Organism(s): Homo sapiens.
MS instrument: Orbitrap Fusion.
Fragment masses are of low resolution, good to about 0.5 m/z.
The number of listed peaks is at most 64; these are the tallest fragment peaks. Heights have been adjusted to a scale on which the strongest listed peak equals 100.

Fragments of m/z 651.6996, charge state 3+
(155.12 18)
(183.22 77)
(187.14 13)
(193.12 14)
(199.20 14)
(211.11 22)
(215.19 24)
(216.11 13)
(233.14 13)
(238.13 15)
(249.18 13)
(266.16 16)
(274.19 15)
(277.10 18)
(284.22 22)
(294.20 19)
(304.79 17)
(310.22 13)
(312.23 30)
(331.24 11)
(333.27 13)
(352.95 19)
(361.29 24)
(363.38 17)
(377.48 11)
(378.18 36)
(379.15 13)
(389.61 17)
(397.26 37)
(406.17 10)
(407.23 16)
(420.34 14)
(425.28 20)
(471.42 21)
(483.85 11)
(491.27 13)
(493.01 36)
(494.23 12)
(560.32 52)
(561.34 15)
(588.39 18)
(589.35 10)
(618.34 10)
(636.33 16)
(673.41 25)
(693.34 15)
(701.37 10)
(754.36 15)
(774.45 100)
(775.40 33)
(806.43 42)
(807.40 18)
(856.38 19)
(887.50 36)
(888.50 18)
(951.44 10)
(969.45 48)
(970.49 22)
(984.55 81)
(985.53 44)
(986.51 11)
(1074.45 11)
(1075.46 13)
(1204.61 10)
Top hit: K(+8.01)HSQFIGYPITLYLEK(+8.01)
Confidence: possible, 50%
Alternatives: K(+8.01)HSQFLGYPITLYLEK(+8.01) - possible, 50%
Mass alone cannot separate the I and L versions.
Neutral mass: 1952.077 Da
Assigned peaks for the leading candidate: 155.12 [y1]; 199.20 [y3++]; 266.16 [y2-H2O]; 274.19 [b2]; 284.22 [y2]; 333.27 [a3]; 361.29 [b3]; 397.26 [y3]; 493.01 [y8++]; 560.32 [y4]; 561.34 [y4 isotope]; 618.34 [b5-H2O]; 636.33 [b5]; 673.41 [y5]; 774.45 [y6]; 775.40 [y6 isotope]; 806.43 [b7]; 807.40 [b7 isotope]; 887.50 [y7]; 888.50 [y7 isotope]; 969.45 [b8]; 970.49 [b8 isotope]; 984.55 [y8]; 985.53 [y8 isotope]; 1204.61 [y10]